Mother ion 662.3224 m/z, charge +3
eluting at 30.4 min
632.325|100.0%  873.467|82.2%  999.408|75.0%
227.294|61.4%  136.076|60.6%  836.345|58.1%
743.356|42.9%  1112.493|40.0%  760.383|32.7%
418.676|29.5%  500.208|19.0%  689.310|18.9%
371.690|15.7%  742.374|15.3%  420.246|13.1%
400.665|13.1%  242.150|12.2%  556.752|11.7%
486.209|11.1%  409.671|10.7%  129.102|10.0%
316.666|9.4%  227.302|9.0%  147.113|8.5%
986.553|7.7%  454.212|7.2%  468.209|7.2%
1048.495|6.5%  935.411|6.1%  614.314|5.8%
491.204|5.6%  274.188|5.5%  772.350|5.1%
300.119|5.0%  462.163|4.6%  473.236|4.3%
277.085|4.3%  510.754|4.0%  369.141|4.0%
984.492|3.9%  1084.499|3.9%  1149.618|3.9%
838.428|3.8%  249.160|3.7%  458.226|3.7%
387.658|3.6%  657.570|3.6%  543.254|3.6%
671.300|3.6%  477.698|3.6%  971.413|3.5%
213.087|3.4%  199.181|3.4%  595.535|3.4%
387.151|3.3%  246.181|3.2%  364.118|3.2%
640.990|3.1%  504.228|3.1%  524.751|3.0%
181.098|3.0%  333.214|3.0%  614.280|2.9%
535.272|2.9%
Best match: KGGETSEM(+15.99)YLIQPDSSVK (99%)
Modified residues: oxidation on M8
Theoretical neutral mass: 1983.9459 Da
Mass error: -0.3 ppm
Backbone bonds with an ion: 12 of 17
Protein: Fibrinogen beta chain (FGB, P02675)
Residues: 247-264
Organism: Homo sapiens
Measured neutral mass: 1983.945 Da
Residues the ladder does not order: K1-T5, S6-E7
Peaks accounted for: 147.11 -> y1, 246.18 -> y2, 333.21 -> y3, 420.25 -> y4, 535.27 -> y5, 632.33 -> y6, 316.67 -> y6 2+, 760.38 -> y7, 873.47 -> y8, 986.55 -> y9, 1149.62 -> y10, 473.24 -> b5, 689.31 -> b7, 836.35 -> b8, 418.68 -> b8 2+, 999.41 -> b9, 500.21 -> b9 2+, 1112.49 -> b10, 556.75 -> b10 2+, 129.10 -> y1-H2O, 614.31 -> y6-H2O, 742.37 -> y7-H2O, 743.36 -> y7-NH3, 371.69 -> y7-H2O 2+, 671.30 -> b7-H2O, 772.35 -> b8-CH4SO, 409.67 -> b8-H2O 2+, 935.41 -> b9-CH4SO, 491.20 -> b9-H2O 2+, 1048.50 -> b10-CH4SO, 971.41 -> a9, 1084.50 -> a10, 640.99 -> precursor-CH4SO 3+, 213.09 -> internal PD, 242.15 -> internal IQ, 277.09 -> internal EM(+15.99), 300.12 -> internal PDS, 364.12 -> internal SEM(+15.99), 387.15 -> internal PDSS, 136.08 -> Y immonium

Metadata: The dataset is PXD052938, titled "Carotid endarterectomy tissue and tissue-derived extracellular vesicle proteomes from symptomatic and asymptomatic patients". Sample origin: Homo sapiens. The enzyme used for digestion was trypsin. Spectra were acquired by HCD fragmentation; the instrument was Orbitrap Exploris 480.